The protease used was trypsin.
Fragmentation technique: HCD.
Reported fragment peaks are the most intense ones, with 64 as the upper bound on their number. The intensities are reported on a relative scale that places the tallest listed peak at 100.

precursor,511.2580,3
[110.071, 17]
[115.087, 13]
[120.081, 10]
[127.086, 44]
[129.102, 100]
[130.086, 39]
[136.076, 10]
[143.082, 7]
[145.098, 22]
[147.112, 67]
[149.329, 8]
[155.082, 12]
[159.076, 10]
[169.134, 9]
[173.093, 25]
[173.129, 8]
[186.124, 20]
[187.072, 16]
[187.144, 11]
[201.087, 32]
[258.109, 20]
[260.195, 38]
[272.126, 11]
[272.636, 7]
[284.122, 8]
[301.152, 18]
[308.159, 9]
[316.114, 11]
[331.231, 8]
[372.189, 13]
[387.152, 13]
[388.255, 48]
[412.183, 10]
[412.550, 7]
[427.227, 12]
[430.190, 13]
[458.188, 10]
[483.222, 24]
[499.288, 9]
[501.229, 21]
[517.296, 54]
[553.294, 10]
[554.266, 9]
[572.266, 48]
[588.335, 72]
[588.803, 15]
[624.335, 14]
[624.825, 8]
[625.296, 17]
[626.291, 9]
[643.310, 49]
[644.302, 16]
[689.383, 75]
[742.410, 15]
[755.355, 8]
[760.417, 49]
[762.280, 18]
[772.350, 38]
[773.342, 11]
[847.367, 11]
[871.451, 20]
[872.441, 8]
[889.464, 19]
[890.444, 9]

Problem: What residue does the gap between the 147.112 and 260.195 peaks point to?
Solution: Measured gap 113.083 versus residue mass 113.084: a match to leucine or isoleucine (L/I).

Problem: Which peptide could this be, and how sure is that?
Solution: GKDAEAAEATAEGALK, almost certain, 99%

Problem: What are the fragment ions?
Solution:
115.087  AA-CO internal
129.102  y1-H2O
130.086  y1-NH3
143.082  AA internal
145.098  AT-CO internal
147.112  y1
155.082  AT-H2O internal
159.076  DA-CO internal
173.093  AT internal
186.124  b2
187.072  DA internal
201.087  AE internal
258.109  AEG internal
260.195  y2
272.126  AEA internal
284.122  b3-NH3
301.152  b3
316.114  DAE internal
331.231  y3
372.189  b4
387.152  DAEA internal
388.255  y4
483.222  b5-H2O
499.288  y5-H2O
501.229  b5
517.296  y5
554.266  b6-H2O
572.266  b6
588.335  y6
625.296  b7-H2O
643.310  b7
689.383  y7
742.410  y8-H2O
760.417  y8
772.350  b8
871.451  y9-H2O
872.441  y9-NH3
889.464  y9

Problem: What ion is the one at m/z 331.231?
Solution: You are looking at y3 at m/z 331.231, which corresponds to the last 3 residues (ALK), charge 1+.

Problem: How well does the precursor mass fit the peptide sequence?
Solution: Using the theoretical m/z of 511.2581, one obtains an error of -0.3 ppm.